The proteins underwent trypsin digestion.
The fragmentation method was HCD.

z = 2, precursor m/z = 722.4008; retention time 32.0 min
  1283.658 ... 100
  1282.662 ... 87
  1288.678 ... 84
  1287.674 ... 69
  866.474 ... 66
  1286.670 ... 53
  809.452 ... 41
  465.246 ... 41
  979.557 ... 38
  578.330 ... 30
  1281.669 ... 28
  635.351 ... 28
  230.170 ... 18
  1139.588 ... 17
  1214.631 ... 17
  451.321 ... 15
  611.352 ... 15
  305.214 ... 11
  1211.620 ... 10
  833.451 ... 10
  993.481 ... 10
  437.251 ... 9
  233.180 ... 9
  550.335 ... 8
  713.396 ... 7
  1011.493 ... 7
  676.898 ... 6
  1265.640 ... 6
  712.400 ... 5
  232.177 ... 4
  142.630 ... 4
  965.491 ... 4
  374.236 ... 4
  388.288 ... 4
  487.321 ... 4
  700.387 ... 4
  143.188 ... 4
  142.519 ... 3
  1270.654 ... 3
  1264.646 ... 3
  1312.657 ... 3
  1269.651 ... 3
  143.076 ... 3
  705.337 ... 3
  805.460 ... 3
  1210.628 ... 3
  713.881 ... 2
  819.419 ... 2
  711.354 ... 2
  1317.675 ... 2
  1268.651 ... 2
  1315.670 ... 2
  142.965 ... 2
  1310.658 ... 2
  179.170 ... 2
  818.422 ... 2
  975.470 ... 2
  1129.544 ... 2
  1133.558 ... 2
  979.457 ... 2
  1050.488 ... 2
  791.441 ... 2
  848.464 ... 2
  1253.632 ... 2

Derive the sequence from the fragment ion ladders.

Neutral mass 1442.787 Da (precursor m/z 722.4008, 2+).

The y ladder begins at 19.018 (water plus a proton) and is read from the C-terminus:
y1 451.321: +432.303 = K(+304.21)
y2 611.352: +160.031 = C(+57.02)
y3 712.400: +101.048 = T
y4 809.452: +97.052 = P
y5 866.474: +57.022 = G
y6 979.557: +113.083 = L/I
Beyond the last y ion, up to the whole peptide (MH+): 464.24 = C(+57.02) with the terminal +304.21

From a start of one proton (1.007), the b ions read from the N-terminal end:
b1 465.246: +464.239 = C(+57.02) with the terminal +304.21
b2 578.330: +113.084 = L/I
b3 635.351: +57.021 = G
b5 833.451: +198.100 = a gap, perhaps P + T
b6 993.481: +160.030 = C(+57.02)
Gap from the last b ion to MH+ - H2O: 432.30 = K(+304.21)

Peptide matched to the spectrum: [+304.2071]-C[+57.0215]LGPTC[+57.0215]K[+304.2071], computed mass 1442.787 Da. The ladders do not distinguish L from I.

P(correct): 0.99
Peak identities:
- 866.474: y5
- 809.452: y4
- 465.246: b1
- 979.557: y6
- 578.330: b2
- 635.351: b3
- 451.321: y1
- 611.352: y2
- 305.214: whole tag
- 833.451: b5
- 993.481: b6
- 437.251: a1
- 550.335: a2
- 713.396: prec-H2O^2
- 712.400: y3
- 965.491: a6
- 805.460: a5
- 975.470: b6-H2O
- 791.441: y4-H2O
- 848.464: y5-H2O